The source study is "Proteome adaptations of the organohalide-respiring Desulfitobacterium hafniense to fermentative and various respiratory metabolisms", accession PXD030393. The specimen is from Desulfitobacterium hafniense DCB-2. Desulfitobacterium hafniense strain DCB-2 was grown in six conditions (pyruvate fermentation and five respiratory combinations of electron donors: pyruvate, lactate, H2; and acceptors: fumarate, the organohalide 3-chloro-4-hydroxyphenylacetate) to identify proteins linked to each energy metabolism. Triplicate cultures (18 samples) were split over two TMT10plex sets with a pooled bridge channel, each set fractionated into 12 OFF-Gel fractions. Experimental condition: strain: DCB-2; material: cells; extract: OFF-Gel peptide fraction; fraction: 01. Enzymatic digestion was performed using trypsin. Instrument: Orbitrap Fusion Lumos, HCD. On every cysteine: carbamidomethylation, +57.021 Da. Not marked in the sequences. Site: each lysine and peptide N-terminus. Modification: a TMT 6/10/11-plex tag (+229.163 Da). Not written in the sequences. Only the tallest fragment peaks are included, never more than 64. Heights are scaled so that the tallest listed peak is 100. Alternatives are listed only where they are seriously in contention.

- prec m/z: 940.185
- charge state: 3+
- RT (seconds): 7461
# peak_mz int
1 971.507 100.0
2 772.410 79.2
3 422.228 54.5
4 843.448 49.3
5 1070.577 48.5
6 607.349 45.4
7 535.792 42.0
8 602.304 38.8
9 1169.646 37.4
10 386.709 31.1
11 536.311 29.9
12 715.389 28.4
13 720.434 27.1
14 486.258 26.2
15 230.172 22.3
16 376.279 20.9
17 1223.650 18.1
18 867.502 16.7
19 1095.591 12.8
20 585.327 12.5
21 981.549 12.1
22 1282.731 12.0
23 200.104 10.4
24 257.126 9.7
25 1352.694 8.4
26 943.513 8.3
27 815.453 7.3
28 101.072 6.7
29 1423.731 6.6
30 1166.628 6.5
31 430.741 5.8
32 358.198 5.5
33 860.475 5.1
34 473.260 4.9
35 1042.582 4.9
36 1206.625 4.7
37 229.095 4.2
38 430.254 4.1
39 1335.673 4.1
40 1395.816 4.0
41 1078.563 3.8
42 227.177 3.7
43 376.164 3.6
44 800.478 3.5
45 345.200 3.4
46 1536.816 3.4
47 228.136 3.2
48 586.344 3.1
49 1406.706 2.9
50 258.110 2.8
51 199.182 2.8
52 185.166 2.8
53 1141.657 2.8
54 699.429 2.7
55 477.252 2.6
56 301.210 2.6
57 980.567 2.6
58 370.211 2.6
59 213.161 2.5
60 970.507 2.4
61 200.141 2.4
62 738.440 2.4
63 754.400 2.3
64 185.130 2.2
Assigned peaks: 376.279: y1 +K; 536.311: y2 +C; 607.349: y3 +A; 720.434: y4 +L; 867.502: y5 +F; 981.549: y6 +N; 1095.591: y7 +N; 1166.628: y8 +A; 1223.650: y9 +G; 1352.694: y10 +E; 1423.731: y11 +A; 1536.816: y12 +L; 301.210: b1 +A; 430.254: b2 +E; 602.304: b4 +GD; 715.389: b5 +L; 772.410: b6 +G; 843.448: b7 +A; 971.507: b8 +Q; 1070.577: b9 +V; 1169.646: b10 +V; 1282.731: b11 +I; 1395.816: b12 +L; 1078.563: y7-NH3; 1206.625: y9-NH3; 1335.673: y10-NH3; 1406.706: y11-NH3; 754.400: b6-H2O; 815.453: a7; 943.513: a8; 1042.582: a9; 1141.657: a10; 185.130: int LA; 185.166: int VI-CO; 199.182: int IL-CO; 200.104: int AQ; 200.141: int QV-CO; 213.161: int VI; 227.177: int IL; 228.136: int QV; 229.095: int NN; 257.126: int GAQ; 258.110: int AEG; 370.211: int LGAQ; 376.164: int NNF; 101.072: immonium Q; 230.172: tag ion
Candidate: AEGDLGAQVVILAEGANNFLACK, 99%
Molecular formula: C118[13C]8H206N30[15N]2O38S
Calculated mass: 2817.5101 Da
Explained intensity: 78%
Backbone bonds with an ion: 21 of 22
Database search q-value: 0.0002
Protein's organism: Desulfitobacterium hafniense
Neutral mass: 2817.533 Da
Stretches of unproven order: G3-D4
Probably co-isolated: DQILTVLEASFGK/2 at m/z 940.06, with 473.260: b2; 586.344: b3; 699.429: b4; 738.440: y5; 800.478: b5; 980.567: y7